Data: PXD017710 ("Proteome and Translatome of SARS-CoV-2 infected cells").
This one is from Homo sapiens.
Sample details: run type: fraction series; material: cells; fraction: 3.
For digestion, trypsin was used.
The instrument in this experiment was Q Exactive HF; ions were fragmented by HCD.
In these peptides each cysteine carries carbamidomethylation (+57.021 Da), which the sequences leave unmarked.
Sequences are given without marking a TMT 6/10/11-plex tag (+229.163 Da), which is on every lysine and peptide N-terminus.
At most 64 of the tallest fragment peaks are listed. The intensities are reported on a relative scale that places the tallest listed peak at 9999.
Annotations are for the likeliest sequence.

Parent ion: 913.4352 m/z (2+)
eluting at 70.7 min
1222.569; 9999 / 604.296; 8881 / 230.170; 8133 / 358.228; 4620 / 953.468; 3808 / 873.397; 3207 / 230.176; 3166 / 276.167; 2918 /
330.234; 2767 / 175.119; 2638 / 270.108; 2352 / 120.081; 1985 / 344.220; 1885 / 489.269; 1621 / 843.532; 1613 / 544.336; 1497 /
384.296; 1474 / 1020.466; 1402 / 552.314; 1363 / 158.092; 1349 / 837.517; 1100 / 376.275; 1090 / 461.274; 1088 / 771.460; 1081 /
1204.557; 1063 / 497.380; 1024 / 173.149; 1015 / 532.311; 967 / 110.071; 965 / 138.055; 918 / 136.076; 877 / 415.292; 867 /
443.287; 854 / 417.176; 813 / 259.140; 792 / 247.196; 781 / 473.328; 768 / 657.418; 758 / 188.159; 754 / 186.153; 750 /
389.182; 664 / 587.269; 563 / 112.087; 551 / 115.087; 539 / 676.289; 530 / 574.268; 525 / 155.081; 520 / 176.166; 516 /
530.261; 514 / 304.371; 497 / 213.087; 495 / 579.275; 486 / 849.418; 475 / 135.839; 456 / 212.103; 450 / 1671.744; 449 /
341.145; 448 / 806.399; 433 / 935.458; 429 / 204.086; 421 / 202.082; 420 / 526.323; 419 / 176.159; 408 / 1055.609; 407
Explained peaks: y1 +R at 175.12; y2 +T at 276.17; y5 +SSE at 579.28; y7 +IN at 806.40; y8 +F at 953.47; y11 +PGD at 1222.57; b1 +Q at 358.23; b2 +M at 489.27; b3 +D at 604.30; b6 +PGD at 873.40; b7 +F at 1020.47; y1-NH3 at 158.09; y2-NH3 at 259.14; y6-NH3 at 676.29; y8-H2O at 935.46; y11-H2O at 1204.56; b3-NH3 at 587.27; a1 at 330.23; a2 at 461.27; internal PG at 155.08; internal NS at 202.08; internal DP at 213.09; internal DPG at 270.11; internal PGDF at 417.18; internal PGDFI at 530.26; imm(R-NH3) at 112.09; imm(F) at 120.08; whole tag at 230.17
Sequence: QMDPGDFINSSETR 0.99
Elemental formula: C73[13C]4H121N20[15N]O28S
Precursor mass error: +2.4 ppm
Cleavages seen: 8 of 13
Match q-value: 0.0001
Protein match: CLIP-associating protein 2 (CLASP2, O75122)
Protein's organism: Homo sapiens
Residues the ladder does not order: P4-D6, I8-N9, S10-E12